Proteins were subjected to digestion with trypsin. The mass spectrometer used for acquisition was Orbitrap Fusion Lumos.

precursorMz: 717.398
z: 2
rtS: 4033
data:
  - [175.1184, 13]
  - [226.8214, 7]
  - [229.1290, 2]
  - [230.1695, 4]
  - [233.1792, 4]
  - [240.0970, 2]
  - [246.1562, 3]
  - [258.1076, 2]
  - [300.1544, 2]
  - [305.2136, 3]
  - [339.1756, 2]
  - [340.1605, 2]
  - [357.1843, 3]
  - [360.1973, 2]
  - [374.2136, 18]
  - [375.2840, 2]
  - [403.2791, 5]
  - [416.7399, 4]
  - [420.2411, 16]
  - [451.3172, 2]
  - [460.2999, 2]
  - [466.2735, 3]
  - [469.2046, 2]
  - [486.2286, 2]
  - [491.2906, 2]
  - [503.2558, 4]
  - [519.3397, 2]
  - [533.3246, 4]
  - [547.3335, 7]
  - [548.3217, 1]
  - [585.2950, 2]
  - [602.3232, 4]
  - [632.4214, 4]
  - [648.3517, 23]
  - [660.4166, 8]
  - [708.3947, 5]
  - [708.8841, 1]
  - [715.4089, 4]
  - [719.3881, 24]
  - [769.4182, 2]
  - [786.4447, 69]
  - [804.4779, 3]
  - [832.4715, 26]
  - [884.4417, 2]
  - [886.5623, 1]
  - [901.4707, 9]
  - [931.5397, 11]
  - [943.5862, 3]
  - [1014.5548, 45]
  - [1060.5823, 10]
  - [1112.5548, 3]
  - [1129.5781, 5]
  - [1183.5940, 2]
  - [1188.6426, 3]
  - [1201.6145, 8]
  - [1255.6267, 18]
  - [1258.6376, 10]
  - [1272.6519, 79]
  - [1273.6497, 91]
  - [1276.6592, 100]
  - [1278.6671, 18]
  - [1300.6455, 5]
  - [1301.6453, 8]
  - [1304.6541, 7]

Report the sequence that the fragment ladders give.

The precursor sits at m/z 717.398 with charge 2+, so the neutral mass is 1432.781 Da.

The y ions, taken from the C-terminus, build up from water plus a proton (19.018):
y1 175.1184: +156.1006 = R
y2 246.1562: +71.0378 = A
y3 374.2136: +128.0574 = Q
y4 503.2558: +129.0422 = E
y5 602.3232: +99.0674 = V
y6 715.4089: +113.0857 = L/I
y7 786.4447: +71.0358 = A
y8 901.4707: +115.0260 = D
y9 1014.5548: +113.0841 = L/I
MH+ - last y ion: 419.23 = D with the terminal +304.21

b series, read from the N-terminus, beginning at a proton (1.007):
b1 420.2411: +419.2338 = D with the terminal +304.21
b2 533.3246: +113.0835 = L/I
b3 648.3517: +115.0271 = D
b4 719.3881: +71.0364 = A
b5 832.4715: +113.0834 = L/I
b6 931.5397: +99.0682 = V
b7 1060.5823: +129.0426 = E
b8 1188.6426: +128.0603 = Q
(MH+ - H2O) less the final b ion: 227.14 = perhaps A + R, or L/I + N, or Q + V (order unknown)

The matched peptide is (tmtpro)-DIDALVEQAR, calculated mass 1432.785 Da. The steps do not tell L from I, so the letters chosen there are not shown by the ladders.

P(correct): 99%
Annotation: 175.1184 = y1; 229.1290 = y2-NH3; 240.0970 = int EQ-H2O; 246.1562 = y2; 258.1076 = int EQ; 300.1544 = int IDA; 305.2136 = tag ion; 357.1843 = y3-NH3; 374.2136 = y3; 420.2411 = b1; 486.2286 = y4-NH3; 503.2558 = y4; 533.3246 = b2; 585.2950 = y5-NH3; 602.3232 = y5; 648.3517 = b3; 708.3947 = p-H2O++; 708.8841 = p-NH3++; 715.4089 = y6; 719.3881 = b4; 769.4182 = y7-NH3; 786.4447 = y7; 804.4779 = a5; 832.4715 = b5; 884.4417 = y8-NH3; 901.4707 = y8; 931.5397 = b6; 1014.5548 = y9; 1060.5823 = b7; 1188.6426 = b8